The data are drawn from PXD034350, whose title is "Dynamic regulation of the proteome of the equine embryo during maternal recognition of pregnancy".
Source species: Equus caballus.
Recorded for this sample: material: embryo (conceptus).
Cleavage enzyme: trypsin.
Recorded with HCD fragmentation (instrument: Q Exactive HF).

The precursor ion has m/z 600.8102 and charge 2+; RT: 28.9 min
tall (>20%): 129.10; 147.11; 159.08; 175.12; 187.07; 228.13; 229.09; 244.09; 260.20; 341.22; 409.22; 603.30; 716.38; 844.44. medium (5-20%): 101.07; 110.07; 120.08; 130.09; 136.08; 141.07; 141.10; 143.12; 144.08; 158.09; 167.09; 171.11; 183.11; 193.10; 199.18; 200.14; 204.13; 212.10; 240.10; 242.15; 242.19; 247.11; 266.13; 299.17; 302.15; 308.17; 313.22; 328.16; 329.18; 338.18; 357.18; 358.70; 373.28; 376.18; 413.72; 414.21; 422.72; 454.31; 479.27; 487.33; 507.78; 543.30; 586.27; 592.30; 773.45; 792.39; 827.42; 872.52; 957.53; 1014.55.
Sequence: DAGLQLH[+57.0215]AYR
Confidence: very likely, 90%
PTMs: carbamidomethylation on H7
Elemental formula: C52H81N17O16
Calculated monoisotopic mass: 1199.6047 Da
Intensity explained: 53%
Source protein: Aspartate aminotransferase, mitochondrial (GOT2, P08907)
Position in protein: 142-151
Taxon: Equus caballus
Neutral mass: 1199.606 Da
Residues whose order the peaks leave open: none
Assignments:
ion	m/z
immonium Q	101.07
immonium H	110.07
immonium Y	136.08
internal-GL-CO	143.12
y1-NH3	158.09
a2	159.08
internal-GL	171.11
y1	175.12
b2	187.07
internal-LQ	242.15
b3	244.09
internal-H[+57.0215]A	266.13
internal-GLQ	299.17
internal-LH[+57.0215]	308.17
a4	329.18
y2	338.18
b4	357.18
y5²⁺	358.70
y3	409.22
y6-NH3²⁺	414.21
y6²⁺	422.72
y7²⁺	479.27
y8²⁺	507.78
y9²⁺	543.30
y4-NH3	586.27
p-NH3²⁺	592.30
y4	603.30
y5	716.38
b7	792.39
y6-NH3	827.42
y6	844.44
y7	957.53
y8	1014.55